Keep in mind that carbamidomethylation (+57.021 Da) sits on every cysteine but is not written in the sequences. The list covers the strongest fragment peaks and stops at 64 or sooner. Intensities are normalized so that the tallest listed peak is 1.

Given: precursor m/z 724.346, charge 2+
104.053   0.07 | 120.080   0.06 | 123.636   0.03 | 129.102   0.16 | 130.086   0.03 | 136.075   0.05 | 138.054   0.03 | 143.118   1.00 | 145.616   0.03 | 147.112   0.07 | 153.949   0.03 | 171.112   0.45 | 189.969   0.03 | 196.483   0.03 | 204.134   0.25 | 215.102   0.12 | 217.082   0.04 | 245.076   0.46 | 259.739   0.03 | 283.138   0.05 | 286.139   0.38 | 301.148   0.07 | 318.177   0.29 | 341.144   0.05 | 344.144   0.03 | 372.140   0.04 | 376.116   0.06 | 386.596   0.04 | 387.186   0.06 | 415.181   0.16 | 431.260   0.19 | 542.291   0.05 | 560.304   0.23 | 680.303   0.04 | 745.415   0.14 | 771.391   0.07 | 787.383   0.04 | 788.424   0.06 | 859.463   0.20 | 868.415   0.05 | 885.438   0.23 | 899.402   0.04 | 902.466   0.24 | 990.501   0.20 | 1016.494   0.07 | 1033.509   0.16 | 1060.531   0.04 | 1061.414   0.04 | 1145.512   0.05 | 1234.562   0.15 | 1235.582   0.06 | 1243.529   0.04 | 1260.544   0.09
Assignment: AVDEMNGK(+43.01)ELNGK
Estimated confidence: 0.90
Not ruled out: n/a
Explained intensity: 76%
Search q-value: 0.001
Interpreted peaks: 147.112 [y1], 204.134 [y2], 318.177 [y3], 431.260 [y4], 560.304 [y5], 788.424 [y7], 902.466 [y8], 1033.509 [y9], 171.112 [b2], 286.139 [b3], 415.181 [b4], 129.102 [y1-H2O], 130.086 [y1-NH3], 301.148 [y3-NH3], 542.291 [y5-H2O], 771.391 [y7-NH3], 885.438 [y8-NH3], 1145.512 [y10-NH3], 1260.544 [y11-NH3], 143.118 [a2], 387.186 [a4], 215.102 [int VD], 217.082 [int DE-CO], 245.076 [int DE], 344.144 [int VDE], 376.116 [int DEM], 104.053 [immonium M]

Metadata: Organism of origin: Homo sapiens. The sample: strain: peripheral blood mononuclear cells; material: whole cell lysate; extract: affinity pull-down on immobilised UNC0965 (biotinylated UNC0638). The digest was prepared with trypsin. Instrument for these spectra: Q Exactive. Multiply charged fragments may be listed at their singly charged m/z, since the data were charge-deconvoluted.